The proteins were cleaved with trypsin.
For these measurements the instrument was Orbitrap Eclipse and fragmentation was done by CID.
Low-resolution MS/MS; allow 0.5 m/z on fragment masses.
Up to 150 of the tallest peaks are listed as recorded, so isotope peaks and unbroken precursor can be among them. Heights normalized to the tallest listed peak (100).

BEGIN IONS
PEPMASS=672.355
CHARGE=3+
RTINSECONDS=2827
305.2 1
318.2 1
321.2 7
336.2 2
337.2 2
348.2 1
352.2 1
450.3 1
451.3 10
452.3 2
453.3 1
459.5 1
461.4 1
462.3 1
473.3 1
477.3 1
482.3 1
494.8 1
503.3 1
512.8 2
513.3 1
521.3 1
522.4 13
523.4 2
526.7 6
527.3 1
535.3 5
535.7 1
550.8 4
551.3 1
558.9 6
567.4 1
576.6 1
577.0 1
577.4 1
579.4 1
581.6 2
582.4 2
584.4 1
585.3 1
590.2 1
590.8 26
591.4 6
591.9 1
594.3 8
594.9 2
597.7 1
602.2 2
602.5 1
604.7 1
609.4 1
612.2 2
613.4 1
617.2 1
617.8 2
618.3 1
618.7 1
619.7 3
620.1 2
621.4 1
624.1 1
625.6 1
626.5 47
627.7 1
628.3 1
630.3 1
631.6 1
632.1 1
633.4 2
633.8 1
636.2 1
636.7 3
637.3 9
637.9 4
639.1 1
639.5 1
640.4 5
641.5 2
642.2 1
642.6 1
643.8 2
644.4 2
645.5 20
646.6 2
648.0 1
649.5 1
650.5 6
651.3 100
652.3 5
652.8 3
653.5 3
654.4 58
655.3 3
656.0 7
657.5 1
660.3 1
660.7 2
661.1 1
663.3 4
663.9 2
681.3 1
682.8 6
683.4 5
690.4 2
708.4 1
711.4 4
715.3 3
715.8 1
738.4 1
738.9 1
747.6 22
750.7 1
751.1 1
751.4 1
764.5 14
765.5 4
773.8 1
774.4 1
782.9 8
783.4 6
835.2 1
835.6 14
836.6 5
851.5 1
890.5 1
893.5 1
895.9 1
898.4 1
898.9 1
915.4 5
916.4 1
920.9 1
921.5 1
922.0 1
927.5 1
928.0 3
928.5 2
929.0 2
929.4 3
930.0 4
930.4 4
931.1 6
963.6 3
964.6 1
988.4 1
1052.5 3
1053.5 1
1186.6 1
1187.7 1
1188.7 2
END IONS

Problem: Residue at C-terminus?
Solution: Lysine [K].

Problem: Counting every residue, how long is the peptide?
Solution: 12 residues in total.

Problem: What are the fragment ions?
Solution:
451.3  y1 +K[TMTpro]
522.4  y2 +A
651.3  y3 +E
764.5  y4 +I
835.6  y5 +A
963.6  y6 +Q
550.8  y7++ +H
652.8  y9++ +GM[Oxidation]
582.4  b2 +[TMTpro]-YN
711.4  b3 +E
915.4  b5 +GM[Oxidation]
1052.5  b6 +H
526.7  b6++
590.8  b7++ +Q
626.5  b8++ +A
682.8  b9++ +I
747.6  b10++ +E
782.9  b11++ +A
683.4  a3
452.3  y1 13C
523.4  y2 13C
652.3  y3 13C
765.5  y4 13C
836.6  y5 13C
916.4  b5 13C
964.6  y6 13C
1053.5  b6 13C

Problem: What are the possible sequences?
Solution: [TMTpro]-YNEGM[Oxidation]HQAIEAK[TMTpro] (confidence 0.99)

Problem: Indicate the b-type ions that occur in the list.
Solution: b2, b3, b5, b6, b7, b8, b9, b10 and b11.

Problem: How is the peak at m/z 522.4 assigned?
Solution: Ion y2 is the peak at m/z 522.4: the last 2 residues (AK), charge 1+.